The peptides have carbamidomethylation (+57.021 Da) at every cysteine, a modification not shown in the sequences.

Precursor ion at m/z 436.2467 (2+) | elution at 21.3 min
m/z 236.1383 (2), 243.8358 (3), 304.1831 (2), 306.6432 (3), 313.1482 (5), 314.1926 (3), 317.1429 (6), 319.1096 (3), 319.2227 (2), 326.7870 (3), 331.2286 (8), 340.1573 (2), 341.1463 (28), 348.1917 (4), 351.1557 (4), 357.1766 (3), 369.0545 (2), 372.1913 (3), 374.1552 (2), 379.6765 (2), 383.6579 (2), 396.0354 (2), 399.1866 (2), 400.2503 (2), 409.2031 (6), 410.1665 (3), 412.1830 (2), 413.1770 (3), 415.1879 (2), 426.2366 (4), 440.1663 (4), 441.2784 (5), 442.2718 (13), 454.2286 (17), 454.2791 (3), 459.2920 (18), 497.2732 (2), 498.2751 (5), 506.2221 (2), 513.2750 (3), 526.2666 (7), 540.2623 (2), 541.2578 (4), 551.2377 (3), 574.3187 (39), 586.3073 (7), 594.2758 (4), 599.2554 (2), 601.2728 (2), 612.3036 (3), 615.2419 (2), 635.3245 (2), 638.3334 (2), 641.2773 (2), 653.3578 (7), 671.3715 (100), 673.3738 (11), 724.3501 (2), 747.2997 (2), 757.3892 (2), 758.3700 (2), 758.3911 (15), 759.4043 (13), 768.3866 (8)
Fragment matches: 331.23 -> y3 | 459.29 -> y4 | 574.32 -> y5 | 671.37 -> y6 | 758.39 -> y7 | 541.26 -> b5 | 441.28 -> y4-H2O | 442.27 -> y4-NH3 | 653.36 -> y6-H2O | 341.15 -> internal-PDQ | 357.18 -> internal-DQL | 454.23 -> internal-PDQL
Candidates:
1. LSPDQLAK (confidence 0.99)
Modifications: none
Theoretical neutral mass: 870.4811 Da
Error: -2.6 ppm
Bonds covered: 5 of 7
Protein match: tRNA/rRNA methyltransferase (CCNA_01691, A0A0H3C8K3)
Protein positions: 327-334
Organism: Caulobacter vibrioides
Residues the ladder does not order: L6-K8

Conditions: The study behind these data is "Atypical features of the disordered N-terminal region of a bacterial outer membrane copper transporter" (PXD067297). Sample from Caulobacter vibrioides NA1000. Protease used: trypsin. Acquisition was done on timsTOF Pro.